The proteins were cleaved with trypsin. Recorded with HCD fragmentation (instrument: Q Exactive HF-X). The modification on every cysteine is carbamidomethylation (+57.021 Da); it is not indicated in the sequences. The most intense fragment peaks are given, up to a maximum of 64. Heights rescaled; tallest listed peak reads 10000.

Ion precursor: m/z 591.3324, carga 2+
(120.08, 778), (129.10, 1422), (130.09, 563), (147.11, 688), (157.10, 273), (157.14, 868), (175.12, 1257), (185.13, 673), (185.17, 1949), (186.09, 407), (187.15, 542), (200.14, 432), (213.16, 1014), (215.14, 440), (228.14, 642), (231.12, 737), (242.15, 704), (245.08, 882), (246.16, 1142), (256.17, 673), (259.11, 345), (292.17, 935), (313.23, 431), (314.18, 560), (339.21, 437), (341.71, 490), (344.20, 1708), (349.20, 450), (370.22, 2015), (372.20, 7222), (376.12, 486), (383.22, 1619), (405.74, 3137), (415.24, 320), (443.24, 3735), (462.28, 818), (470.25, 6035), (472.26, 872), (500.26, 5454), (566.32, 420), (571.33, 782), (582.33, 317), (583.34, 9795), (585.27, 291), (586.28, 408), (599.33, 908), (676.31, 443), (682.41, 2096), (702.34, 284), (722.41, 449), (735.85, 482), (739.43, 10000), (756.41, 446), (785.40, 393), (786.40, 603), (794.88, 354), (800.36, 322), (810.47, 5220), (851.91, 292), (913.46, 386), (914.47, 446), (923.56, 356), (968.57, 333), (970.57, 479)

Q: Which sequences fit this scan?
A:
#1 (pyro)-QFLAGVLSHAR: 0.99

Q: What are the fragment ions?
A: 120.08 -> F immonium, 129.10 -> GV-CO internal, 157.10 -> GV internal, 157.14 -> LA-CO internal, 175.12 -> y1, 185.13 -> LA internal, 185.17 -> VL-CO internal, 213.16 -> VL internal, 228.14 -> AGV internal, 231.12 -> a2, 242.15 -> LAG internal, 246.16 -> y2, 259.11 -> b2, 292.17 -> y5 2+, 341.71 -> y6 2+, 344.20 -> a3, 370.22 -> y7 2+, 372.20 -> b3, 383.22 -> y3, 405.74 -> y8 2+, 415.24 -> a4, 443.24 -> b4, 462.28 -> y9 2+, 470.25 -> y4, 472.26 -> a5, 500.26 -> b5, 566.32 -> y5-NH3, 571.33 -> a6, 582.33 -> precursor-H2O 2+, 583.34 -> y5, 599.33 -> b6, 682.41 -> y6, 739.43 -> y7, 810.47 -> y8, 923.56 -> y9

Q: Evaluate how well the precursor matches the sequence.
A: A theoretical m/z of 591.3249 puts the error at +12.6 ppm.

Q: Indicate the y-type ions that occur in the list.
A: y1, y2, y3, y4, y5, y6, y7, y8 and y9.

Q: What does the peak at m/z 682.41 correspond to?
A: m/z 682.41 is identified as y6, representing the last 6 residues (VLSHAR), charge 1+.

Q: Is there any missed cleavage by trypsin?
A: No.